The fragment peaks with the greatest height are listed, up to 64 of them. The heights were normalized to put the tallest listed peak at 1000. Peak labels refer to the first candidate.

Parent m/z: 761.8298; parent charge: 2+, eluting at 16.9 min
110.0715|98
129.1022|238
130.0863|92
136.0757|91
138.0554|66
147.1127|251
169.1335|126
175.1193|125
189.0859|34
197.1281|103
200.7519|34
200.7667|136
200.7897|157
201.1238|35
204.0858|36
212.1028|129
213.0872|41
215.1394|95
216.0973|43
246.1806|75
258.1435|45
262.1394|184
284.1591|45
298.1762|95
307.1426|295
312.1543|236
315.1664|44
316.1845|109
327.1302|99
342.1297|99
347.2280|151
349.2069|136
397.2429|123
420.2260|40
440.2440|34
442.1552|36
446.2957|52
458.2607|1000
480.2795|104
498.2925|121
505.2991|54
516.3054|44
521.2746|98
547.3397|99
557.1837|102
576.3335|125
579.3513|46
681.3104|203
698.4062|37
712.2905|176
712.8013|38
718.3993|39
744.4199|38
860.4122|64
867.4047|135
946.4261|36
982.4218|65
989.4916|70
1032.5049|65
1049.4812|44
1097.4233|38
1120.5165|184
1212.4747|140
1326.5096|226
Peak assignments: {"y1": 147.11, "y2": 307.14, "y3": 420.23, "y4": 521.27, "y5": 681.31, "y7": 867.40, "y8": 982.42, "y10": 1212.47, "y12++": 712.29, "b2": 197.13, "y1-H2O": 129.10, "y1-NH3": 130.09, "a2": 169.13, "internal PND": 327.13, "internal PNDD": 442.16, "internal PNDDD": 557.18}
Matches:
#1 VPNDDDSVC(+57.02)TIC(+57.02)K (confidence 0.99)
Monoisotopic mass: 1521.6439 Da | Precursor error: +0.7 ppm | Share of listed intensity explained: 30% | Bond coverage: 10 of 12 | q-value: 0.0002 | Source protein: Prosaposin isoform X1 (408808, A0A7M7GQ60) | Neutral mass: 1521.645 Da | Residues whose order the peaks leave open: S7-V8

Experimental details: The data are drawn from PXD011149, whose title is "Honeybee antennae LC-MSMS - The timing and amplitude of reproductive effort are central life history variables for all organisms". The sample was prepared from Apis mellifera. Enzymatic digestion was performed using trypsin. Analysis was carried out on Q Exactive.